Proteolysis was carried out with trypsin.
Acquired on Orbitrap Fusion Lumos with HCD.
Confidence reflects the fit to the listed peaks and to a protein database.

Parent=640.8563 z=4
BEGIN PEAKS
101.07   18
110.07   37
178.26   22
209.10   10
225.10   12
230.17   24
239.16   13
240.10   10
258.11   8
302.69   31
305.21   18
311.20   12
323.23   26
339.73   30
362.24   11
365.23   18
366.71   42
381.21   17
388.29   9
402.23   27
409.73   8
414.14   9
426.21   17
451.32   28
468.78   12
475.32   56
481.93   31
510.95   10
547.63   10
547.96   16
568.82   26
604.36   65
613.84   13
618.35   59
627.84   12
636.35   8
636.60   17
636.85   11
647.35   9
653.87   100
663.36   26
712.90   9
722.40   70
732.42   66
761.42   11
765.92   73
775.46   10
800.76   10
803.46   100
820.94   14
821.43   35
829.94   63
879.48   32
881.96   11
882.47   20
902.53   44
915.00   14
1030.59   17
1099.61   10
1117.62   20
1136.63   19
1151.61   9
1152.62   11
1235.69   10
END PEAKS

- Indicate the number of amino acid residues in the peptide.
  It has 18 residues.

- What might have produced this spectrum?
  [TMTpro]-GIEQAVQSHAVAEEEARK[TMTpro] (confidence 99%)

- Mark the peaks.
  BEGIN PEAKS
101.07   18 [immonium Q]
110.07   37 [immonium H]
178.26   22 [none]
209.10   10 [int(HA)]
225.10   12 [int(SH)]
230.17   24 [none]
239.16   13 [none]
240.10   10 [int(EQ-18)]
258.11   8 [int(EQ)]
302.69   31 [none]
305.21   18 [intact tag]
311.20   12 [none]
323.23   26 [none]
339.73   30 [y3(2+)]
362.24   11 [b1]
365.23   18 [none]
366.71   42 [none]
381.21   17 [none]
388.29   9 [none]
402.23   27 [none]
409.73   8 [none]
414.14   9 [none]
426.21   17 [none]
451.32   28 [y1]
468.78   12 [y5(2+)]
475.32   56 [b2]
481.93   31 [y10(3+)]
510.95   10 [y11(3+)]
547.63   10 [none]
547.96   16 [none]
568.82   26 [y7(2+)]
604.36   65 [b3]
613.84   13 [none]
618.35   59 [y8(2+)]
627.84   12 [b9(2+)]
636.35   8 [prec-18(4+)]
636.60   17 [prec-17(4+)]
636.85   11 [prec-17(4+) isotope]
647.35   9 [none]
653.87   100 [y9(2+)]
663.36   26 [b10(2+)]
712.90   9 [b11(2+)]
722.40   70 [y10(2+)]
732.42   66 [b4]
761.42   11 [none]
765.92   73 [y11(2+)]
775.46   10 [a5]
800.76   10 [none]
803.46   100 [b5]
820.94   14 [y12-18(2+)]
821.43   35 [y12-17(2+)]
829.94   63 [y12(2+)]
879.48   32 [y13(2+)]
881.96   11 [none]
882.47   20 [none]
902.53   44 [b6]
915.00   14 [y14(2+)]
1030.59   17 [b7]
1099.61   10 [b8-18]
1117.62   20 [b8]
1136.63   19 [y7]
1151.61   9 [none]
1152.62   11 [none]
1235.69   10 [y8]
END PEAKS

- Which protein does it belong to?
  MICOS complex subunit Mic60 (Immt, Q8CAQ8), residues 547 to 564.

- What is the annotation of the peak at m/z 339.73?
  For m/z 339.73, the assignment is y3(2+): the last 3 residues (ARK), charge 2+.

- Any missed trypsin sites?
  Yes: after R17 (1 in all).

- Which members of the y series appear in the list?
  y1, y3, y5, y7, y8, y9, y10, y11, y12, y13 and y14.